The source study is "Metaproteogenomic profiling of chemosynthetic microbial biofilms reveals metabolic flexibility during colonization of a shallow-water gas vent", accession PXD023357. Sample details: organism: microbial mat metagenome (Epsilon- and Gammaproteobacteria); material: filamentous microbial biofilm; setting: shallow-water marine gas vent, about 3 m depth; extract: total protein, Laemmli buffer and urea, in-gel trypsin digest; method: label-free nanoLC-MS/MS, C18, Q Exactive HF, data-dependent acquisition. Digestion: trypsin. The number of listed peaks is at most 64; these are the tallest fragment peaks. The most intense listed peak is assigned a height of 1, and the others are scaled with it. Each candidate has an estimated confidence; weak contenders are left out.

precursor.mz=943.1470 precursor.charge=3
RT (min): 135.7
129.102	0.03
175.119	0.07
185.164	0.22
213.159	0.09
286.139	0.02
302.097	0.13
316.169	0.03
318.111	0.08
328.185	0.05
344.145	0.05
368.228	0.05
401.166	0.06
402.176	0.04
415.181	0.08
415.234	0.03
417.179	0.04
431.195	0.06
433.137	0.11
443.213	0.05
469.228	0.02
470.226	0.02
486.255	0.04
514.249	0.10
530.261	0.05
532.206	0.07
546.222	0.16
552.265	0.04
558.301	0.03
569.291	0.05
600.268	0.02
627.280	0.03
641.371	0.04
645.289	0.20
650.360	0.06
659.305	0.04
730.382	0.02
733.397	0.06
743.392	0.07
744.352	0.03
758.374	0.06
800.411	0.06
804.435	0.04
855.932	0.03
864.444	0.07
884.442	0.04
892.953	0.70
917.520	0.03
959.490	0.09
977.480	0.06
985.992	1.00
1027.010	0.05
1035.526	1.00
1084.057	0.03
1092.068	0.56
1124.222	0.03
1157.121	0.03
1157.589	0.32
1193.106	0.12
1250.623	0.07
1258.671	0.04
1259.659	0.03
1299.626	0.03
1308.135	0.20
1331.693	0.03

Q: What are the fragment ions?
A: y1 +R = 175.119 | y6 = 733.397 | y8 +PE = 959.490 | y9++ +R = 558.301 | y11++ +AL = 650.360 | y13++ +GE = 743.392 | y14++ +N = 800.411 | y15++ +Q = 864.444 | y16++ +G = 892.953 | y17++ +W = 985.992 | y18++ +V = 1035.526 | y19++ +I = 1092.068 | y20++ +M = 1157.589 | y21++ +A = 1193.106 | y22++ +D = 1250.623 | y23++ +D = 1308.135 | b2 +VL = 213.159 | b3 +D = 328.185 | b4 +D = 443.213 | b5 +A = 514.249 | b6 +M = 645.289 | b7 +I = 758.374 | y3-NH3 = 368.228 | y15-NH3++ = 855.932 | y16-NH3++ = 884.442 | y17-NH3++ = 977.480 | y18-NH3++ = 1027.010 | y23-NH3++ = 1299.626 | b6-H2O = 627.280 | a2 = 185.164 | a5 = 486.255 | a7 = 730.382 | int. DDA = 302.097 | int. AMI = 316.169 | int. DAM = 318.111 | int. LDD = 344.145 | int. LDDA = 415.181 | int. AMIV = 415.234 | int. DAMI = 431.195 | int. DDAM = 433.137

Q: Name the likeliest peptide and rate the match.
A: VLDDAMIVWGQNGEALRPEQGYPIR (99%)

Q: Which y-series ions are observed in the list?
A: y1, y6, y8, y9, y11, y13, y14, y15, y16, y17, y18, y19, y20, y21, y22 and y23.

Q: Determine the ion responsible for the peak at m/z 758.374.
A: It is b7 at m/z 758.374: the first 7 residues (VLDDAMI), charge 1+.